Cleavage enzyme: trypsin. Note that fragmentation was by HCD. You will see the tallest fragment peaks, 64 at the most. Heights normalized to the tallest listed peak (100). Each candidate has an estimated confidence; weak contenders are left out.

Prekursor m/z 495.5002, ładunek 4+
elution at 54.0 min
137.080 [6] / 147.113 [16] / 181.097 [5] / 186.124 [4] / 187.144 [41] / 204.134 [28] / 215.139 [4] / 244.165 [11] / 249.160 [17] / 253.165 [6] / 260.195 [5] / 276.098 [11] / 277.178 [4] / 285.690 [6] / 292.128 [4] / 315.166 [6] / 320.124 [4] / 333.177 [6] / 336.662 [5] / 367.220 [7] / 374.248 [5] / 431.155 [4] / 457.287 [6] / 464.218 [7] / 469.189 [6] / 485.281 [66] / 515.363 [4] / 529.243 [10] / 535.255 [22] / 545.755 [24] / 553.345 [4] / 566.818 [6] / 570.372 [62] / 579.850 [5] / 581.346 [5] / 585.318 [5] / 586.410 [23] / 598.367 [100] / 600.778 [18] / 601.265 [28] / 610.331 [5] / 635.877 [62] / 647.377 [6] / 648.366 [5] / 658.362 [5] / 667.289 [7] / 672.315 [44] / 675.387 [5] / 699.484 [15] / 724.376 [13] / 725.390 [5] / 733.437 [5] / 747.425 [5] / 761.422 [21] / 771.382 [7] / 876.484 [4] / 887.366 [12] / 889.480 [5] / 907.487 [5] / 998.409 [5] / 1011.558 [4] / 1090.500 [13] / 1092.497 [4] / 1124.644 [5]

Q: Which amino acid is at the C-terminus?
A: Lysine, written K.

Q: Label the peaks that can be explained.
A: 147.113 [y1] | 186.124 [y2-H2O] | 204.134 [y2] | 253.165 [b2-NH3] | 292.128 [int YQ] | 315.166 [y3-H2O] | 320.124 [int GDF] | 333.177 [y3] | 336.662 [y6²⁺] | 457.287 [a4] | 464.218 [y4] | 469.189 [int HAME] | 485.281 [b4] | 535.255 [y5] | 545.755 [y10²⁺] | 570.372 [a5] | 581.346 [b5-NH3] | 598.367 [b5] | 600.778 [y11-H2O²⁺] | 601.265 [y11-NH3²⁺] | 672.315 [y6] | 771.382 [y7] | 1090.500 [y10]

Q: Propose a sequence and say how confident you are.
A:
1) LRSQLYQGDFVHAMEGK, probability 99%

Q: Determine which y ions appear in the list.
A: y1, y2, y3, y4, y5, y6, y7 and y10.

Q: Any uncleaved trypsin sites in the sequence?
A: Cleavage did not occur after R2; the total is 1.